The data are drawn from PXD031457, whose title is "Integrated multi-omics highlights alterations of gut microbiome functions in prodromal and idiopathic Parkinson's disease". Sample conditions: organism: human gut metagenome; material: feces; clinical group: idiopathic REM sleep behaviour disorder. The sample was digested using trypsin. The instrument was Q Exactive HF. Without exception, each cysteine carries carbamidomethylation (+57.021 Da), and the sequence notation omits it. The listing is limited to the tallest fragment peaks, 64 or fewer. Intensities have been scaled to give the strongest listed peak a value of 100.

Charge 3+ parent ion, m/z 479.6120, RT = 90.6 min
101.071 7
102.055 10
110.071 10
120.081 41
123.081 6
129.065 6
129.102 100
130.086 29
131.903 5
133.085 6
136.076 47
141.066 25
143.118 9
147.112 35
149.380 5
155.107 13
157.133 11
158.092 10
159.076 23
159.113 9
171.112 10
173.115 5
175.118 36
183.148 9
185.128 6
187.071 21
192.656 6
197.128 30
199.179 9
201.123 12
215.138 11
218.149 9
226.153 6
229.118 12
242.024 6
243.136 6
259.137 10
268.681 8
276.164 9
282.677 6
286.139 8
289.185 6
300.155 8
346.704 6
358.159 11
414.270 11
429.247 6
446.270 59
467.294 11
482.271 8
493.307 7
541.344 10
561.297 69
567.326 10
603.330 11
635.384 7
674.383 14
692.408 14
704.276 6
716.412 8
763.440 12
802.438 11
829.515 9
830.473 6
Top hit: AGKPIPAGALDGITR
Conf.: 0.99
Close rivals: n/a
Mods: none | Theoretical neutral mass: 1435.8147 Da | Error: -0.4 ppm | Cleavages seen: 10 of 14 | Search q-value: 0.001 | Neutral mass: 1435.814 Da
Peak annotations: 101.071 (a2), 120.081 (b3-H2O^2), 129.065 (b2), 158.092 (y1-NH3), 175.118 (y1), 259.137 (y2-NH3), 276.164 (y2), 282.677 (b6^2), 286.139 (LDG internal), 300.155 (ALD internal), 346.704 (b8^2), 429.247 (y4-NH3), 446.270 (y4), 467.294 (b5), 561.297 (y5), 635.384 (b7), 674.383 (y6), 692.408 (b8), 763.440 (b9), 802.438 (y8)